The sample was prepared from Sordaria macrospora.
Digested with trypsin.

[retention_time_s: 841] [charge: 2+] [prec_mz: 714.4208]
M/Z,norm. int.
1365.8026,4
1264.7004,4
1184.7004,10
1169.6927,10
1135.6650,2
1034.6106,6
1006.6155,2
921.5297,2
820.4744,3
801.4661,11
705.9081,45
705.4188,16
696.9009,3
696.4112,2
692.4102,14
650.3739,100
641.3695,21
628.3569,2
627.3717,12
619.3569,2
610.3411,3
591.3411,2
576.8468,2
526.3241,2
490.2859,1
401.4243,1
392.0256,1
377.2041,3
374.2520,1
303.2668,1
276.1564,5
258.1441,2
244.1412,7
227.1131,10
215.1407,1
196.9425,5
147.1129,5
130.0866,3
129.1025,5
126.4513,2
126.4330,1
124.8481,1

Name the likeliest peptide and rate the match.
SRLNRPLTLTEK
Probability: 0.99
Alternative assignments: none

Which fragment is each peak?
y1-H2O	129.1025
y1-NH3	130.0866
y1	147.1129
internal LT	215.1407
b2-NH3	227.1131
b2	244.1412
y2-H2O	258.1441
y2	276.1564
y3	377.2041
y4	490.2859
b9++	526.3241
b10++	576.8468
y5	591.3411
b5-NH3	610.3411
b5	627.3717
b11++	641.3695
parent-H2O++	705.4188
parent-NH3++	705.9081
y7	801.4661
b7-NH3	820.4744
b8-NH3	921.5297
b9-NH3	1034.6106
b10-NH3	1135.6650
y10	1184.7004
b11-NH3	1264.7004

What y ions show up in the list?
y1, y2, y3, y4, y5, y7 and y10.